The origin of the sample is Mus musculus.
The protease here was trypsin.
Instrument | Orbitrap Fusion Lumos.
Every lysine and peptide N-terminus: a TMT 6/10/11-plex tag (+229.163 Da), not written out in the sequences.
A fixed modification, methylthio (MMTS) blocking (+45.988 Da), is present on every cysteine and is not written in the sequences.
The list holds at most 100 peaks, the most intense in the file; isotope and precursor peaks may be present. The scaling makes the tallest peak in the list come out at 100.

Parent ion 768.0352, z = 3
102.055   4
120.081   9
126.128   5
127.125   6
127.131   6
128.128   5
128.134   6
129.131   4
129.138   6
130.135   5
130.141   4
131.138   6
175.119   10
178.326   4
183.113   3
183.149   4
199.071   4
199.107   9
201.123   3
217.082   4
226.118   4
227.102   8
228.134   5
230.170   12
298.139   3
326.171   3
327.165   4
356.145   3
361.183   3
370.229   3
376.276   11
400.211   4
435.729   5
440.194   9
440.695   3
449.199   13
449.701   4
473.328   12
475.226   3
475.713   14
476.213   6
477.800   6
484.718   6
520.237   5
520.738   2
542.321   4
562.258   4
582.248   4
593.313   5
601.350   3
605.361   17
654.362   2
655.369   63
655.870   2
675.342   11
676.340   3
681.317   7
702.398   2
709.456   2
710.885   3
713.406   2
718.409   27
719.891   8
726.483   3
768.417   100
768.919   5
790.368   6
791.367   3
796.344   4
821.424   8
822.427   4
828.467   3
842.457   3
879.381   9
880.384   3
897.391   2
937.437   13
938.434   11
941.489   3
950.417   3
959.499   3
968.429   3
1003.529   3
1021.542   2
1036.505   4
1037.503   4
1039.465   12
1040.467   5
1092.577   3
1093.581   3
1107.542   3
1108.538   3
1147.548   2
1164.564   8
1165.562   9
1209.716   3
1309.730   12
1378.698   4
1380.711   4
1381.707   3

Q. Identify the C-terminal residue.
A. Arginine, R.

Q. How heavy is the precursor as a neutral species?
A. First m/z − 1.00728, then × 3: 2301.084 Da.

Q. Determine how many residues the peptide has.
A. Number of residues: 21.

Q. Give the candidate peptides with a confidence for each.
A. GT[Phospho]GGVDTAAVGAVFDISNADR (99%)

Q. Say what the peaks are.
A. 120.081 -> Imm-F | 126.128 -> reporter | 127.125 -> reporter | 127.131 -> reporter | 128.128 -> reporter | 128.134 -> reporter | 129.131 -> reporter | 129.138 -> reporter | 130.135 -> reporter | 130.141 -> reporter | 131.138 -> reporter | 175.119 -> y1 | 228.134 -> AVG internal | 230.170 -> tag ion | 361.183 -> y3 | 370.229 -> b2-H3PO4 | 475.226 -> y4 | 562.258 -> y5 | 582.248 -> b4 | 675.342 -> y6 | 676.340 -> y6 13C | 681.317 -> b5 | 790.368 -> y7 | 791.367 -> y7 13C | 796.344 -> b6 | 879.381 -> b7-H2O | 880.384 -> b7-H2O 13C | 897.391 -> b7 | 937.437 -> y8 | 938.434 -> y8 13C | 941.489 -> b9-H3PO4 | 950.417 -> b8-H2O | 968.429 -> b8 | 1036.505 -> y9 | 1037.503 -> y9 13C | 1039.465 -> b9 | 1040.467 -> b9 13C | 1107.542 -> y10 | 1108.538 -> y10 13C | 1164.564 -> y11 | 1165.562 -> y11 13C

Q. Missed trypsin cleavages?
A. Count: 0.

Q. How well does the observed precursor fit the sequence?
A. Computed m/z 768.0353, giving -0.1 ppm error.

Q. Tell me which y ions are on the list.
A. y1, y3, y4, y5, y6, y7, y8, y9, y10 and y11.

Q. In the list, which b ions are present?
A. b4, b5, b6, b7, b8 and b9.